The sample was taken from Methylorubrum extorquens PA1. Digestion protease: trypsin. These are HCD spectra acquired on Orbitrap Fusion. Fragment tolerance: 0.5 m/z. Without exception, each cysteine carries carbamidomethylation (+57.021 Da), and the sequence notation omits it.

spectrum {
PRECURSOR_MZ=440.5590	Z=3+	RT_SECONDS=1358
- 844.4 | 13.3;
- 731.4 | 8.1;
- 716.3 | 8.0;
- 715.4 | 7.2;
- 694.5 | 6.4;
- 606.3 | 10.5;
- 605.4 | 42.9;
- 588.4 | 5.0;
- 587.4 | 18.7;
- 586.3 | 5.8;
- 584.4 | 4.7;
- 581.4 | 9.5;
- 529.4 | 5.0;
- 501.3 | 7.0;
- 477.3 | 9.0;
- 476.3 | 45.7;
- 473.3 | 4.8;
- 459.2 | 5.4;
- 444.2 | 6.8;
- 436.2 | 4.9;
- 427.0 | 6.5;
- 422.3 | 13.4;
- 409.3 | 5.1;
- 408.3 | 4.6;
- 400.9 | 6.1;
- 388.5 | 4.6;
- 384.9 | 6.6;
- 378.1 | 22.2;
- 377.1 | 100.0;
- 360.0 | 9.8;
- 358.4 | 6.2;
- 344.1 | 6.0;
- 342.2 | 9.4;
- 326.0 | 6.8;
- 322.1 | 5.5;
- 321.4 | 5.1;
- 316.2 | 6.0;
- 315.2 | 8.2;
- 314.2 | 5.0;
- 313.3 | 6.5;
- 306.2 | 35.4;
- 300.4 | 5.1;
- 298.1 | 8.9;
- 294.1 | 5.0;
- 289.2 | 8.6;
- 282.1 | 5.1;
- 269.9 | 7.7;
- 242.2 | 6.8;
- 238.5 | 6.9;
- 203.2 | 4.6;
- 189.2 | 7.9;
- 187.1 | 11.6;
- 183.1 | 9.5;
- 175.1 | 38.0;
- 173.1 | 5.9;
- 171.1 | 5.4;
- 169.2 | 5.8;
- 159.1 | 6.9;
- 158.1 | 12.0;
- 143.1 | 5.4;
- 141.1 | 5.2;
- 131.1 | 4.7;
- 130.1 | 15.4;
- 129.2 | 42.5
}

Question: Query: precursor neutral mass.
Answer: Neutral mass = 3 × (m/z − 1.00728) = 1318.655 Da.

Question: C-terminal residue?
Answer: R, that is, arginine.

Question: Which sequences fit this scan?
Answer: LKASEGEEVAMR
Estimated confidence: confident, 99%
Runners-up: none found

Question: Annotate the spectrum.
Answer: 175.1: y1, 306.2: y2, 377.1: y3, 476.3: y4, 605.4: y5, 242.2: b2, 313.3: b3, 529.4: b5, 586.3: b6, 715.4: b7, 844.4: b8, 158.1: y1-NH3, 289.2: y2-NH3, 587.4: y5-H2O, 378.1: y3 13C, 477.3: y4 13C, 606.3: y5 13C

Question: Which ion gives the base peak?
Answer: The peak at m/z 377.1 is the ion y3, which here means the last 3 residues (AMR), charge 1+.

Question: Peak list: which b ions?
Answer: b2, b3, b5, b6, b7 and b8.

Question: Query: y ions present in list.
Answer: y1, y2, y3, y4 and y5.